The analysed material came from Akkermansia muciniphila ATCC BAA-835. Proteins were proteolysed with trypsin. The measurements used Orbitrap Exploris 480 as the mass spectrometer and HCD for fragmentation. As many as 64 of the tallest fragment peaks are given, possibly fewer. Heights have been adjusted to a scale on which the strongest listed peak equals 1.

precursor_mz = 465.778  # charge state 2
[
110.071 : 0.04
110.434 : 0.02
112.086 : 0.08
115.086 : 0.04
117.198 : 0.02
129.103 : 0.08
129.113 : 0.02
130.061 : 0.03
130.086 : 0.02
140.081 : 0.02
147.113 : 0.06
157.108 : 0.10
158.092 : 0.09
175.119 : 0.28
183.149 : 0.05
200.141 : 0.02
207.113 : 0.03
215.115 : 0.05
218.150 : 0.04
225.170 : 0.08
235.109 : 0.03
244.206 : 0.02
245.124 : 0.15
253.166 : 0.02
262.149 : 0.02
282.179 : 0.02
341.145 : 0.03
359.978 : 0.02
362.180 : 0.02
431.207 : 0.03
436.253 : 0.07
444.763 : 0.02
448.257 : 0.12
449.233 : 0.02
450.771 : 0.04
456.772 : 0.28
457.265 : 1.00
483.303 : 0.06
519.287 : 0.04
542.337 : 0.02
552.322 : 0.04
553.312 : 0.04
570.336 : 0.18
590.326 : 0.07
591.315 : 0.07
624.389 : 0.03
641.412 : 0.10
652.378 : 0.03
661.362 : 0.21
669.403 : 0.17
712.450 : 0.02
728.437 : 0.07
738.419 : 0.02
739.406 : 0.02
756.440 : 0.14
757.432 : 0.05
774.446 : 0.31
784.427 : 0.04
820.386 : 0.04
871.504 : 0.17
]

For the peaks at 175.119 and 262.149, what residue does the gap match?
The gap is 87.030, which matches serine (S), residue mass 87.032.

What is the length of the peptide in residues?
It contains 9 residues.

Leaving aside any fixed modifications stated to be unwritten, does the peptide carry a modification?
No reportable modification.

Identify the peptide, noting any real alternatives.
RLAAASVSR
Est. probability: 0.99

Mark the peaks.
175.119 = y1, 262.149 = y2, 519.287 = y5, 590.326 = y6, 661.362 = y7, 774.446 = y8, 483.303 = b5, 570.336 = b6, 669.403 = b7, 756.440 = b8, 157.108 = y1-H2O, 158.092 = y1-NH3, 245.124 = y2-NH3, 253.166 = b2-NH3, 552.322 = b6-H2O, 553.312 = b6-NH3, 652.378 = b7-NH3, 738.419 = b8-H2O, 739.406 = b8-NH3, 129.113 = a1, 542.337 = a6, 641.412 = a7, 728.437 = a8, 456.772 = precursor-H2O 2+, 457.265 = precursor-NH3 2+, 112.086 = R-NH3 immonium

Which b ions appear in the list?
b5, b6, b7 and b8.

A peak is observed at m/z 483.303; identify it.
Ion b5 is the peak at m/z 483.303: the first 5 residues (RLAAA), charge 1+.

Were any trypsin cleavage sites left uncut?
After R1; 1 in total.